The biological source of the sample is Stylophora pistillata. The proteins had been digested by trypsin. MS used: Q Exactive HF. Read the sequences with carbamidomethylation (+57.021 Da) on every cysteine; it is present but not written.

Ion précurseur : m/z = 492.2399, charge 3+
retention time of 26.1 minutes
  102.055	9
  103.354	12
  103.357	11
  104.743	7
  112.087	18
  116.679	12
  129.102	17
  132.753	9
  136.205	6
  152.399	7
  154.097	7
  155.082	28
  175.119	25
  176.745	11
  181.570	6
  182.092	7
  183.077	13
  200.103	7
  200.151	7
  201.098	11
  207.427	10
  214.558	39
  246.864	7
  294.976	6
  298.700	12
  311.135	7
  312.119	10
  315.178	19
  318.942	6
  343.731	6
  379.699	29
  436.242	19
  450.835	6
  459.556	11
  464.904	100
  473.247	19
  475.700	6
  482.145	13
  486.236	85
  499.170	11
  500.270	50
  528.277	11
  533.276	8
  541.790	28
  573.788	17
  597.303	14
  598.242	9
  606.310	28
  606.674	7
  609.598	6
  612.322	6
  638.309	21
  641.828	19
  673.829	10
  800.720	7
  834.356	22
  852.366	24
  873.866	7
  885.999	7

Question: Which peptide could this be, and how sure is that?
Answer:
1. QAEM[+15.9949]QLERPSNR 0.99

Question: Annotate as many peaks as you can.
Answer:
m/z 175.119: y1
m/z 473.247: y4
m/z 315.178: y5++
m/z 379.699: y6++
m/z 436.242: y7++
m/z 500.270: y8++
m/z 573.788: y9++
m/z 638.309: y10++
m/z 673.829: y11++
m/z 200.103: b2
m/z 612.322: y5-NH3
m/z 541.790: y9-CH4SO++
m/z 606.310: y10-CH4SO++
m/z 641.828: y11-CH4SO++
m/z 182.092: b2-H2O
m/z 183.077: b2-NH3
m/z 311.135: b3-H2O
m/z 312.119: b3-NH3
m/z 486.236: p-H2O+++
m/z 102.055: imm(E)
m/z 112.087: imm(R-NH3)

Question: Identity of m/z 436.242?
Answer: m/z 436.242 is labelled y7++, which refers to the last 7 residues (LERPSNR), charge 2+.

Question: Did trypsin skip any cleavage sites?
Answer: There are none.

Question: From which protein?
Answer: CUB and sushi domain-containing protein 3 (Csmd3, A0A2B4RTT9), residues 554 to 565.